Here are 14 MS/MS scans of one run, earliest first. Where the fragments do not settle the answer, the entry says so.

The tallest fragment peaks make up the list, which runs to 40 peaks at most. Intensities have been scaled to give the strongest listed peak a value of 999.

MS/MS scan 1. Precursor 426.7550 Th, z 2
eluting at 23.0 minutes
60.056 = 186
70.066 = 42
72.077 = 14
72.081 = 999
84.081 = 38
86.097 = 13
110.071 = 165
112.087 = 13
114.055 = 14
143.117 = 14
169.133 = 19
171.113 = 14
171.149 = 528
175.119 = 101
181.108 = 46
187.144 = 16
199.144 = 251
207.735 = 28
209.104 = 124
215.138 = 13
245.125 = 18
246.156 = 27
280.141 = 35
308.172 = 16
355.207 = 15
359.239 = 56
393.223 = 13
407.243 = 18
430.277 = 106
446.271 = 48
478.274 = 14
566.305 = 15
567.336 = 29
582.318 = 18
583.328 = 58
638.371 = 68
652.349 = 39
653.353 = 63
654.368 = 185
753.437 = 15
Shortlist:
1. VVAH(+15.99)ALAR (prob. 65%)
2. something unlisted (prob. 35%)
Peak annotations:
72.081  imm V
171.149  a2
199.144  b2
654.368  y6
110.071  imm H
430.277  y4
175.119  y1
583.328  y5
359.239  y3
246.156  y2
753.437  y7
566.305  y5-NH3
171.113  internal-VA
143.117  internal-VA-CO
112.087  imm R-NH3
86.097  imm L/I

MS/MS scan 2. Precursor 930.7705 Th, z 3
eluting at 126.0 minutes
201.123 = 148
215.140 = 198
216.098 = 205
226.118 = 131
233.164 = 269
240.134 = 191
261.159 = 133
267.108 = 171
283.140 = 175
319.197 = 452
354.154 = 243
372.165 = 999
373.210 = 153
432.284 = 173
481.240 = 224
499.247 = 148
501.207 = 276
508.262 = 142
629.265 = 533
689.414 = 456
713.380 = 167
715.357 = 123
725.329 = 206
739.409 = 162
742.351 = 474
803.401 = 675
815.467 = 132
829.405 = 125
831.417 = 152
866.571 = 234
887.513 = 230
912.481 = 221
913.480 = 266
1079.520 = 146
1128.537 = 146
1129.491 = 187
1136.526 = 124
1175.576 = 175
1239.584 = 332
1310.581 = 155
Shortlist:
1. AYHEQLSVAEITHAC(+57.02)FEPANQM(+15.99)VK isolated at M+1 (prob. 85%)
2. something unlisted (prob. 15%)
Elemental formula: C121H185N33O39S2
Theoretical neutral mass: 2788.2949 Da
Intensity explained: 51%
Organism: Taeniopygia guttata
Peak annotations:
372.165  b3
803.401  y7
629.265  b5
742.351  b6
501.207  b4
354.154  b3-H2O
481.240  internal-EITH
725.329  b6-NH3
215.140  internal-IT
283.140  internal-PAN
267.108  internal-HE
739.409  y7-CH4SO
1310.581  y11
201.123  internal-LS
1128.537  b10
1079.520  y9
1136.526  y20-NH3^2

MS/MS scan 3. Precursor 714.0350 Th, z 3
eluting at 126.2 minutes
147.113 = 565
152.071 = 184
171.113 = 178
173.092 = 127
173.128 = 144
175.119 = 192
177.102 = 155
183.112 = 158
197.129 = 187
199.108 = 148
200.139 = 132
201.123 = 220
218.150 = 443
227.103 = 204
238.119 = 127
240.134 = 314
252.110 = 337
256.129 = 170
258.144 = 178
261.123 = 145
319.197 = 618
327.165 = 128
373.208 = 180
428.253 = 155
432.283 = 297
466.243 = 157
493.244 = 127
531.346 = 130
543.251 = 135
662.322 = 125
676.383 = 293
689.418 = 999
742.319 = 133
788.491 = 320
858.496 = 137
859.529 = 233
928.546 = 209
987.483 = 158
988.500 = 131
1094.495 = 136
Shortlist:
1. HNITPLLSAVYEGH(+15.99)VSC(+57.02)VK (prob. 35%)
2. something unlisted (prob. 65%)
Peak annotations:
147.113  y1
252.110  b2
240.134  internal-SAV-H2O
676.383  b6
258.144  internal-SAV
466.243  b4
1094.495  y9
988.500  b18-H2O^2
238.119  y4-H2O^2
493.244  y4

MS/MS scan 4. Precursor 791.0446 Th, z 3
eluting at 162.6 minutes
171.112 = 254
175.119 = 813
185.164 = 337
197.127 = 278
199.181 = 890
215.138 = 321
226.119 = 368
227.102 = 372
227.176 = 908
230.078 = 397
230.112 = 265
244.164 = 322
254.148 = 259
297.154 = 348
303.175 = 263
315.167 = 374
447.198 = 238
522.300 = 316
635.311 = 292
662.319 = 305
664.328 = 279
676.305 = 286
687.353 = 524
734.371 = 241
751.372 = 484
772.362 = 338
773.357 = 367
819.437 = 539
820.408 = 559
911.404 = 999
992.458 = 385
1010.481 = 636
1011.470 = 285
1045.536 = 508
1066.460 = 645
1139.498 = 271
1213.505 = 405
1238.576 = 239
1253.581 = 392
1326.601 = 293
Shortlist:
1. ALHISPEAPEWQ(+0.98)VC(+57.02)SFEVNR isolated at M+1 (prob. 80%)
2. ALHISPEAPEWQVC(+57.02)SFEVNR isolated at M+2 (prob. 10%)
The 1 Da shift has two readings: isotope or deamidation.
Organism: Taeniopygia guttata
Peak annotations (top candidate):
911.404  y7
175.119  y1
1010.481  y8
819.437  b8
1045.536  b10
751.372  y6
992.458  y8-H2O
522.300  b5
664.328  y5
1139.498  y9
447.198  y7-H2O^2

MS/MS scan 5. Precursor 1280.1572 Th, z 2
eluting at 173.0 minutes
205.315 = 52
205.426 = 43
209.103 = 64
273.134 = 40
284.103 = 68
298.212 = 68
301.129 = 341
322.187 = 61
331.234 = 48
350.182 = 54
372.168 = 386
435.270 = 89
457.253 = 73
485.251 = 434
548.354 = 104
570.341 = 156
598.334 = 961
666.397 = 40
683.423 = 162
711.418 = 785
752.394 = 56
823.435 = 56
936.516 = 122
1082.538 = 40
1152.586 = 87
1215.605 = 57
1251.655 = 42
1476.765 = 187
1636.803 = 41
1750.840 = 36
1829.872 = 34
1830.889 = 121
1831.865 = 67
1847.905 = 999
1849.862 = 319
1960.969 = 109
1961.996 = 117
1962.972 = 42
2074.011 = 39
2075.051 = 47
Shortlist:
1. YHALLIPNC(+57.02)PGAVTDLANSGYLAK isolated at M+1 (prob. 99%)
Elemental formula: C115H180N30O34S
Theoretical neutral mass: 2557.2999 Da
Intensity explained: 84%
Organism: Taeniopygia guttata
Peak annotations:
1847.905  y18
598.334  b5
711.418  b6
485.251  b4
372.168  b3
301.129  b2
1476.765  y15
683.423  a6
570.341  a5
936.516  y9
1830.889  y18-NH3
1960.969  y19
435.270  internal-HALL
1152.586  y11
457.253  a4
298.212  internal-ALL
209.103  internal-HA
322.187  internal-HAL
752.394  y7
823.435  y8
331.234  y3
1251.655  y12
1636.803  y16
273.134  a2
1082.538  b9
1750.840  y17
1829.872  y18-H2O

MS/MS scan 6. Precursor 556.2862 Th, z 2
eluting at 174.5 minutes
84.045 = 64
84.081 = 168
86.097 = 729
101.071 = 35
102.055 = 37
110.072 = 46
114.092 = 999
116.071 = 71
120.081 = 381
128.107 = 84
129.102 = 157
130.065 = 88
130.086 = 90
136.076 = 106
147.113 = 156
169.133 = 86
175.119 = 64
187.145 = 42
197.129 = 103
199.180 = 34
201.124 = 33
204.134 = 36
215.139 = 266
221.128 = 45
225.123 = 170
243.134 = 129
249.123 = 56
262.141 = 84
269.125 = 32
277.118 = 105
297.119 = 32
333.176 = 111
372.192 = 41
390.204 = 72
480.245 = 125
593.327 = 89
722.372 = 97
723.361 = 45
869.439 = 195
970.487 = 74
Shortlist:
1. (+42.01)-VTFELFADK (prob. 85%)
2. something unlisted (prob. 15%)
Elemental formula: C53H78N10O16
Theoretical neutral mass: 1110.5597 Da
Error: -1.7 ppm
Intensity explained: 83%
Peak annotations:
114.092  a1
86.097  imm L/I
120.081  imm F
215.139  a2
869.439  y7
225.123  b2-H2O
84.081  imm K-NH3
129.102  y1-H2O
147.113  y1
243.134  b2
480.245  y4
333.176  y3
277.118  internal-FE
722.372  y6
130.086  y1-NH3
593.327  y5
262.141  y2
970.487  y8
390.204  b3
84.045  imm E-H2O
249.123  internal-TF
221.128  internal-TF-CO
372.192  b3-H2O
102.055  imm E

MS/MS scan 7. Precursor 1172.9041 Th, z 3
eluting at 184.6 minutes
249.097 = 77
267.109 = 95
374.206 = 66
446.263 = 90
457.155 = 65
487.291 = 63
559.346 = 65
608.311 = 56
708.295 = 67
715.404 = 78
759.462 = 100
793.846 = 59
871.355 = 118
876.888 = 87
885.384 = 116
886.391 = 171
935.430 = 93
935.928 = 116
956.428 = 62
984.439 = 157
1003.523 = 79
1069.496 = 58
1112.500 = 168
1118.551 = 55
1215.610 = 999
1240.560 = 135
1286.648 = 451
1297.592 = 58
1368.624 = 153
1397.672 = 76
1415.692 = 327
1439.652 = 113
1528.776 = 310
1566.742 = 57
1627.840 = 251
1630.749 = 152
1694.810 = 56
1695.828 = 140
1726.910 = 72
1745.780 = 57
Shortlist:
1. EHPDTGAYLQQGAAM(+15.99)TTVVLEAPDEDSLLDLAK isolated at M+2 (prob. 99%)
Elemental formula: C151H240N38O56S
Theoretical neutral mass: 3513.6821 Da
Intensity explained: 82%
Organism: Taeniopygia guttata
Peak annotations:
1215.610  y11
1286.648  y12
1415.692  y13
1528.776  y14
1627.840  y15
886.391  b17-NH3^2
1112.500  b10
984.439  b9
1368.624  b13
1240.560  b11
871.355  b8
935.928  b18-NH3^2
1439.652  b14
759.462  y7
267.109  b2
935.430  b18-H2O^2
446.263  y4
1003.523  y9
249.097  b2-H2O
1397.672  y13-H2O
1726.910  y16
708.295  b7
559.346  y5
457.155  internal-PDED
793.846  b15^2
1297.592  b12
608.311  y11^2
1118.551  y10

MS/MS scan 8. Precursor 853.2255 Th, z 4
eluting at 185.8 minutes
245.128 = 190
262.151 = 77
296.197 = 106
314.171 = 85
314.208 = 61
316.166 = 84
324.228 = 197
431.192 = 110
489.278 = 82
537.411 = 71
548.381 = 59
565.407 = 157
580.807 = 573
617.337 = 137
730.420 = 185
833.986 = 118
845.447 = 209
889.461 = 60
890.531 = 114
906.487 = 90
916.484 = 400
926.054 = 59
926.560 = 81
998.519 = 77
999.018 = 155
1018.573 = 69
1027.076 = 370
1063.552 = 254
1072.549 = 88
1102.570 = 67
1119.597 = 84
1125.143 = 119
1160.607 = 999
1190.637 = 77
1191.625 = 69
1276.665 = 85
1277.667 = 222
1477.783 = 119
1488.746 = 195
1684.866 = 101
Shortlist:
1. KLPLLPSLTNQPHQVLASDPVPFADLQQVSR isolated at M+1 (prob. 90%)
Elemental formula: C154H250N42O45
Theoretical neutral mass: 3407.8565 Da
Intensity explained: 73%
Organism: Taeniopygia guttata
Peak annotations:
1160.607  y10
580.807  y10^2
916.484  y8
1027.076  b19^2
1063.552  y9
845.447  y7
324.228  internal-LPL
245.128  internal-PF
730.420  y6
565.407  b5
617.337  y5
1125.143  b21^2
833.986  b15^2
890.531  b16^2
431.192  internal-PFAD
316.166  internal-PFA
489.278  y4
926.560  b17^2 13C
262.151  y2
537.411  a5
1102.570  y20^2
548.381  b5-NH3
926.054  b17^2

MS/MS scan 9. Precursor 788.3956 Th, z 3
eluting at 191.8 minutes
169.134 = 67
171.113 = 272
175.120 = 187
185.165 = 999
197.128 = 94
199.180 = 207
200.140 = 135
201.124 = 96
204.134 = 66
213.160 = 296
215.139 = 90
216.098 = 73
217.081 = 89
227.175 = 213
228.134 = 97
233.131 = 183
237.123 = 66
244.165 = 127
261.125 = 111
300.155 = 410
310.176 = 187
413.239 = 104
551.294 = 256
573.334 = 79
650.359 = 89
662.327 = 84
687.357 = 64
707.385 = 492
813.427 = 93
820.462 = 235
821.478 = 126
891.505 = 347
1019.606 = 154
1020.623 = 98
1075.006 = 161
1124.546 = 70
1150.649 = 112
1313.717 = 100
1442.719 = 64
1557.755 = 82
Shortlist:
1. LVDTNNFDEYMKALGVGFATR isolated at M+2 (prob. 99%)
Elemental formula: C105H161N27O33S
Theoretical neutral mass: 2360.1471 Da
Intensity explained: 64%
Peak annotations:
185.165  a2
707.385  y7
891.505  y9
213.160  b2
171.113  internal-LG
551.294  y5
820.462  y8
175.120  y1
310.176  b3-H2O
1075.006  y19^2
1019.606  y10
200.140  internal-KA
1150.649  y11
1313.717  y12
217.081  internal-DT
650.359  y6
1557.755  y14
216.098  internal-TN
1124.546  y20^2
1442.719  y13

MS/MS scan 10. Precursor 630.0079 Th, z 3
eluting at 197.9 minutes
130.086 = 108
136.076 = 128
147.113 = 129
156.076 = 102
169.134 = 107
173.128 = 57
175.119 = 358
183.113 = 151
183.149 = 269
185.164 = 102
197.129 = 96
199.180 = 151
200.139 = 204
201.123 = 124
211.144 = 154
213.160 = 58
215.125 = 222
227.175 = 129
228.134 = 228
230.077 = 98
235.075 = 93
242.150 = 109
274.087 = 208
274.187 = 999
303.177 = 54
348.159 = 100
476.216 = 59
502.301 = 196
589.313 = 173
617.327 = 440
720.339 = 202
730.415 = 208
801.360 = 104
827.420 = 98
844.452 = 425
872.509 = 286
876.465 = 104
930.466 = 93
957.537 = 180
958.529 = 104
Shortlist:
1. ISM(+15.99)LQMPLLNLDLDVR isolated at M+1 (prob. 80%)
2. ISMLQM(+15.99)PLLNLDLDVR isolated at M+1 (prob. 15%)
Positional isomers that this scan does not fully resolve.
Organism: Taeniopygia guttata
Peak annotations (top candidate):
274.187  y2
617.327  y5
844.452  y7
175.119  y1
183.149  internal-PL-CO
228.134  internal-LN
730.415  y6
200.139  internal-LN-CO
720.339  b6
502.301  y4
957.537  y8
211.144  internal-PL
199.180  internal-LL-CO
183.113  b2-H2O
227.175  internal-LL
201.123  b2
242.150  internal-LQ
348.159  b3
827.420  y7-NH3
235.075  internal-SM(+15.99)
930.466  b8
476.216  internal-SM(+15.99)LQ
173.128  a2

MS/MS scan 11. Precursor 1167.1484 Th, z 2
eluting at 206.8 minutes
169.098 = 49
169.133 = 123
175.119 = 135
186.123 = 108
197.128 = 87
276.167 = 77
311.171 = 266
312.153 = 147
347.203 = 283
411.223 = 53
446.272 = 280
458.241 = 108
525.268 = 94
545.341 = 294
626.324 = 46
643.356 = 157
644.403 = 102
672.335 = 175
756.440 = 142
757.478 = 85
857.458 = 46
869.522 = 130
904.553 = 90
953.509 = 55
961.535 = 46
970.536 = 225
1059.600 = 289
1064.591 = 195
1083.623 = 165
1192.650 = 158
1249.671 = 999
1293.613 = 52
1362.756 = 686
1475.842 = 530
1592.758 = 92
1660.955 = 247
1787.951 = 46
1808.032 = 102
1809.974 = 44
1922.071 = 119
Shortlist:
1. VDPVNFK(+58.01)LLGQC(+57.02)FLVVVATR (prob. 75%)
2. something unlisted (prob. 25%)
Peak annotations:
1249.671  y11
1362.756  y12
1475.842  y13
545.341  y5
347.203  y3
446.272  y4
311.171  internal-PVN
1064.591  y9
672.335  b6
1192.650  y10
312.153  b3
175.119  y1
169.133  internal-PV-CO
458.241  internal-PVNF
644.403  y6
525.268  b5
904.553  y8
197.128  internal-PV
276.167  y2
953.509  b8-H2O
411.223  b4

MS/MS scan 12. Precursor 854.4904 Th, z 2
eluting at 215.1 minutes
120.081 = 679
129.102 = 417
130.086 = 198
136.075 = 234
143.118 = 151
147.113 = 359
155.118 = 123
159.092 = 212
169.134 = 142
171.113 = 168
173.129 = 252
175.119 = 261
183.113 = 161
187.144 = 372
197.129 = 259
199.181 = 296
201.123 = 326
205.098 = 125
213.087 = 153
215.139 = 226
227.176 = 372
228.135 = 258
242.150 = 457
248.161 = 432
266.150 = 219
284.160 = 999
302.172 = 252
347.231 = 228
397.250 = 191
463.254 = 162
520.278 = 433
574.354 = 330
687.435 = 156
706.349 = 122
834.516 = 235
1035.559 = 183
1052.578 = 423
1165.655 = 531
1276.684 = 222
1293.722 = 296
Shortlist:
1. LSTLQLW(+31.99)FINLVTK (prob. 90%)
Elemental formula: C81H130N18O22
Theoretical neutral mass: 1706.9607 Da
Error: +3.2 ppm
Intensity explained: 75%
Organism: Taeniopygia guttata
Peak annotations:
284.160  b3-H2O
120.081  imm F
1165.655  y9
242.150  internal-LQ
248.161  y2
1052.578  y8
129.102  y1-H2O
187.144  internal-TL-CO
147.113  y1
574.354  y5
201.123  b2
1293.722  y10
197.129  internal-TL-H2O
228.135  internal-IN
302.172  b3
173.129  a2
834.516  y7
347.231  y3
215.139  internal-TL
1276.684  y10-NH3
159.092  imm W
130.086  y1-NH3
397.250  b4-H2O
1035.559  y8-NH3
183.113  b2-H2O
687.435  y6

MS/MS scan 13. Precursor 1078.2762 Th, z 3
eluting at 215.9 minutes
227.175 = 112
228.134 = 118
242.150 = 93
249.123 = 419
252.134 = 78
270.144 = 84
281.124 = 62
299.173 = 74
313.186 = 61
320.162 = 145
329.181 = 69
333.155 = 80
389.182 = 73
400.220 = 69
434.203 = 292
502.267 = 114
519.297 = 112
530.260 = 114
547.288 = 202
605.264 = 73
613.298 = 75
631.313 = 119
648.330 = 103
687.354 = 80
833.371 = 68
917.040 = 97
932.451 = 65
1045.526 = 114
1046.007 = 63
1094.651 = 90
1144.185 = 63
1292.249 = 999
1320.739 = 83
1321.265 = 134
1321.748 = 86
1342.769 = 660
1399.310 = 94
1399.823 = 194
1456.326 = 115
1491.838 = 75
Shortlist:
1. TFANITPAEVAALVGPERGPLLVQGLTLGGLR isolated at M+2 (prob. 60%)
2. something unlisted (prob. 40%)
Peak annotations:
1292.249  y26^2
1342.769  y27^2
249.123  b2
434.203  b4
547.288  b5
1399.823  y28^2 13C
320.162  b3
631.313  b6-NH3
228.134  internal-NI
1456.326  y29^2
530.260  b5-NH3
227.175  internal-LL
648.330  b6
917.040  y18^2
1399.310  y28^2
242.150  internal-VAA
270.144  internal-TPA
333.155  internal-FAN
252.134  internal-TPA-H2O
1491.838  y30^2
299.173  internal-ANI
329.181  internal-NIT
400.220  internal-ANIT

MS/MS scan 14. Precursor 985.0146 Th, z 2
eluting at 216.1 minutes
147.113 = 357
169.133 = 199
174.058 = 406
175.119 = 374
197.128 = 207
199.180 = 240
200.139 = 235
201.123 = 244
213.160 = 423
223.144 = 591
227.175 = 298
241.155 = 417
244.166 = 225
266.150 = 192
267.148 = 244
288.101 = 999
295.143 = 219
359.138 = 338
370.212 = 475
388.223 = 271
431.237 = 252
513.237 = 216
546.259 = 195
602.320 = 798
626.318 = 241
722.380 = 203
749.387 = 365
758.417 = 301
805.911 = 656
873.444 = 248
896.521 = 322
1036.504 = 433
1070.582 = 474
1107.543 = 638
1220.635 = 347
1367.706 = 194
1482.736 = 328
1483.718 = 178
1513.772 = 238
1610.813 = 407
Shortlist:
1. (+26.02)-ITFVDFLAYDVLDQQR (prob. 90%)
Theoretical neutral mass: 1967.9993 Da
Error: +7.8 ppm
Intensity explained: 48%
Organism: Taeniopygia guttata
Peak annotations:
602.320  b5
1107.543  y9
223.144  b2-H2O
370.212  b3-H2O
1036.504  y8
213.160  a2
241.155  b2
175.119  y1
749.387  b6
1220.635  y10
1482.736  y12
758.417  y6
388.223  b3
431.237  y3
873.444  y7
546.259  y4
1367.706  y11

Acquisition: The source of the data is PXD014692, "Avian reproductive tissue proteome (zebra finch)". Origin (species): Taeniopygia guttata. Experimental condition: run type: fraction series; extract: RIPA buffer protein extract, SDS-PAGE in-gel tryptic digest. Protease for the digest: trypsin. Instrument used: Q Exactive. Fragmentation used: HCD.